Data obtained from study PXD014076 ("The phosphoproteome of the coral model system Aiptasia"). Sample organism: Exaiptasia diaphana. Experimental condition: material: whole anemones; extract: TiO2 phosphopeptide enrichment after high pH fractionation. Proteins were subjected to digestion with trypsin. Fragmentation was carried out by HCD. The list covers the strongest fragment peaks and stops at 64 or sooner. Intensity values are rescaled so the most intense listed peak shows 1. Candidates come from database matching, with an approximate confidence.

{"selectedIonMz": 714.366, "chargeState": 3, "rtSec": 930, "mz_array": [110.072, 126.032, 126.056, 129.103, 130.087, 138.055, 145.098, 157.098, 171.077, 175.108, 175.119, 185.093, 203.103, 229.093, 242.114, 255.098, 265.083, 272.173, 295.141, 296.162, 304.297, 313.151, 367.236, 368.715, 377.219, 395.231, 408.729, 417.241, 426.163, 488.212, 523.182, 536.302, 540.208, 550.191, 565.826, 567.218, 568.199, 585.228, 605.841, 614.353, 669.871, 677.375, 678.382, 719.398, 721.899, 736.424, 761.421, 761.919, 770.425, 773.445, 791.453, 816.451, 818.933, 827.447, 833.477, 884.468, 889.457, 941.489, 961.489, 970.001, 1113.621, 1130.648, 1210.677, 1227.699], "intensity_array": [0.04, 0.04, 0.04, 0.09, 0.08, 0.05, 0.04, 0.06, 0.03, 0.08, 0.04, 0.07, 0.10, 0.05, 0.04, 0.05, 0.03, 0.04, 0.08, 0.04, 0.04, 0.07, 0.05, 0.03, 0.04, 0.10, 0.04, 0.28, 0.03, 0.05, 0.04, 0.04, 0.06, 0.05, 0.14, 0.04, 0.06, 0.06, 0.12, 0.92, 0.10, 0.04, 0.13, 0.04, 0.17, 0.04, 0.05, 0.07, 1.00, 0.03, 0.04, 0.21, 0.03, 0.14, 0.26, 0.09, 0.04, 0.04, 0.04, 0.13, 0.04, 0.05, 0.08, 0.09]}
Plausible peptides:
1. TTGNNNPSQPPTVPPPRNPR (confidence 99%)
Modified residues: none
From protein: Cytochrome b-245 light chain (A0A913XPU5)
Residues the ladder does not order: P11-V13, P15-N18
Marked peaks: 175.12 = y1, 272.17 = y2, 736.42 = y6, 368.72 = y6++, 833.48 = y7, 417.24 = y7++, 1130.65 = y10, 565.83 = y10++, 1227.70 = y11, 614.35 = y11++, 678.38 = y12++, 721.90 = y13++, 770.43 = y14++, 827.45 = y15++, 884.47 = y16++, 941.49 = y17++, 970.00 = y18++, 203.10 = b2, 488.21 = b5, 719.40 = y6-NH3, 816.45 = y7-NH3, 408.73 = y7-NH3++, 1113.62 = y10-NH3, 1210.68 = y11-NH3, 605.84 = y11-NH3++, 669.87 = y12-NH3++, 761.42 = y14-H2O++, 761.92 = y14-NH3++, 818.93 = y15-NH3++, 961.49 = y18-NH3++, 185.09 = b2-H2O, 242.11 = b3-H2O, 585.23 = b6-NH3, 175.11 = a2, 229.09 = NN internal, 295.14 = PSQ-H2O internal, 296.16 = PPT internal, 313.15 = PSQ internal, 395.23 = PPTV internal